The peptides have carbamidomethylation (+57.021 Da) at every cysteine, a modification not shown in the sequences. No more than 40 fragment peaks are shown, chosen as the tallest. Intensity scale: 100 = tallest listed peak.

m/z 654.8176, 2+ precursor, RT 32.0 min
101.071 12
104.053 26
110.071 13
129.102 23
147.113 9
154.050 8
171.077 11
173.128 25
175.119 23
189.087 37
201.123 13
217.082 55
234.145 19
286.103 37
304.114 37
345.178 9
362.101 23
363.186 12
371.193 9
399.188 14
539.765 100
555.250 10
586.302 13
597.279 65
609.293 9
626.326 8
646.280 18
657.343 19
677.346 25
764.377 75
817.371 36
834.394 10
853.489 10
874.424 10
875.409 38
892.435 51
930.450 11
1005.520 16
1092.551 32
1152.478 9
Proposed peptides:
1) SESLQSSNIESK (confidence 99%)
Modified residues: none; Calculated monoisotopic mass: 1307.6205 Da; Matched intensity: 56%; Bond coverage: 8 of 11; Source protein: LIM domain only protein 7 (LMO7, Q8WWI1); Taxon: Homo sapiens; Neutral mass: 1307.621 Da; Order not fixed by the main ion series: S1-E2, S7-I9
Identified fragments:
101.071 12 Q immonium
104.053 26 ?
110.071 13 ?
129.102 23 y1-18
147.113 9 y1
154.050 8 ?
171.077 11 ?
173.128 25 internal SL-28
175.119 23 ?
189.087 37 a2
201.123 13 internal SL
217.082 55 b2
234.145 19 y2
286.103 37 b3-18
304.114 37 b3
345.178 9 y3-18
362.101 23 ?
363.186 12 y3
371.193 9 ?
399.188 14 b4-18
539.765 100 ?
555.250 10 ?
586.302 13 ?
597.279 65 ?
609.293 9 ?
626.326 8 ?
646.280 18 ?
657.343 19 ?
677.346 25 y6
764.377 75 y7
817.371 36 ?
834.394 10 ?
853.489 10 ?
874.424 10 y8-18
875.409 38 y8-17
892.435 51 y8
930.450 11 ?
1005.520 16 y9
1092.551 32 y10
1152.478 9 ?

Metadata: The specimen is from Homo sapiens. Fragmentation = HCD.